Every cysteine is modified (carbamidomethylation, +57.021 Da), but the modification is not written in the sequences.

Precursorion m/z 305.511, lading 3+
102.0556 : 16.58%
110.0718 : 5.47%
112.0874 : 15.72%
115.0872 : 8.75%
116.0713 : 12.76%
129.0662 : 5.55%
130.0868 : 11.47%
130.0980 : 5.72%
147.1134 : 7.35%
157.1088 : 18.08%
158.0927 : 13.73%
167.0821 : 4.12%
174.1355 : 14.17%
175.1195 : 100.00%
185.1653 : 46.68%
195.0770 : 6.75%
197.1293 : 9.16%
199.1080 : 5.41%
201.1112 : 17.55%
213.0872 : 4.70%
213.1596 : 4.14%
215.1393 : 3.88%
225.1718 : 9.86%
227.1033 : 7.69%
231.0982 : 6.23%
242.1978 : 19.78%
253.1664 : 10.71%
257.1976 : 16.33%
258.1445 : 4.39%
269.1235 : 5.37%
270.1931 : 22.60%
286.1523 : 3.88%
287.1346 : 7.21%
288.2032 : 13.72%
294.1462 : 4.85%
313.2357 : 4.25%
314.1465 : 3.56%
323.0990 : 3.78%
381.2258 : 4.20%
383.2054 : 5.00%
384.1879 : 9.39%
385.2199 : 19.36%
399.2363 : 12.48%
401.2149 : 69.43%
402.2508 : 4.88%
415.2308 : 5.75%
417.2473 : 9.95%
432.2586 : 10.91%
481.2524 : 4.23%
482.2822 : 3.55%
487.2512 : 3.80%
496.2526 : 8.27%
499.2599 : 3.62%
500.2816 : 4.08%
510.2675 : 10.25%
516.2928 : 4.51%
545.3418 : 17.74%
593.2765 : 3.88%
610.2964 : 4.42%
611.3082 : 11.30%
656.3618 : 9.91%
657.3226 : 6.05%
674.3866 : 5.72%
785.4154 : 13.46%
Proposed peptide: RIDNQLR (prob. 99%)
Mods: none
Calculated monoisotopic mass: 913.5094 Da
Share of listed intensity explained: 35%
Bonds covered: 5 of 6
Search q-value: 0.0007
Residues whose order the peaks leave open: R1-I2
Peak assignments:
102.0556 : 16.58% <none>
110.0718 : 5.47% <none>
112.0874 : 15.72% <immonium R-NH3>
115.0872 : 8.75% <none>
116.0713 : 12.76% <none>
129.0662 : 5.55% <none>
130.0868 : 11.47% <none>
130.0980 : 5.72% <none>
147.1134 : 7.35% <none>
157.1088 : 18.08% <y1-H2O>
158.0927 : 13.73% <y1-NH3>
167.0821 : 4.12% <none>
174.1355 : 14.17% <none>
175.1195 : 100.00% <y1>
185.1653 : 46.68% <none>
195.0770 : 6.75% <none>
197.1293 : 9.16% <none>
199.1080 : 5.41% <none>
201.1112 : 17.55% <none>
213.0872 : 4.70% <none>
213.1596 : 4.14% <none>
215.1393 : 3.88% <none>
225.1718 : 9.86% <none>
227.1033 : 7.69% <none>
231.0982 : 6.23% <none>
242.1978 : 19.78% <a2>
253.1664 : 10.71% <b2-NH3>
257.1976 : 16.33% <none>
258.1445 : 4.39% <none>
269.1235 : 5.37% <none>
270.1931 : 22.60% <b2>
286.1523 : 3.88% <none>
287.1346 : 7.21% <none>
288.2032 : 13.72% <y2>
294.1462 : 4.85% <none>
313.2357 : 4.25% <none>
314.1465 : 3.56% <none>
323.0990 : 3.78% <none>
381.2258 : 4.20% <none>
383.2054 : 5.00% <none>
384.1879 : 9.39% <none>
385.2199 : 19.36% <b3>
399.2363 : 12.48% <y3-NH3>
401.2149 : 69.43% <none>
402.2508 : 4.88% <none>
415.2308 : 5.75% <none>
417.2473 : 9.95% <none>
432.2586 : 10.91% <none>
481.2524 : 4.23% <b4-H2O>
482.2822 : 3.55% <none>
487.2512 : 3.80% <none>
496.2526 : 8.27% <none>
499.2599 : 3.62% <b4>
500.2816 : 4.08% <none>
510.2675 : 10.25% <none>
516.2928 : 4.51% <none>
545.3418 : 17.74% <none>
593.2765 : 3.88% <none>
610.2964 : 4.42% <b5-NH3>
611.3082 : 11.30% <none>
656.3618 : 9.91% <none>
657.3226 : 6.05% <none>
674.3866 : 5.72% <none>
785.4154 : 13.46% <none>

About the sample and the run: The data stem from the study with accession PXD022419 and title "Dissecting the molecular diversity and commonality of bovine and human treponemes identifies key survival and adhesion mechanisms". Sample conditions: material: cell pellet. Proteins were subjected to digestion with trypsin. Mass spectrometer used: Q Exactive.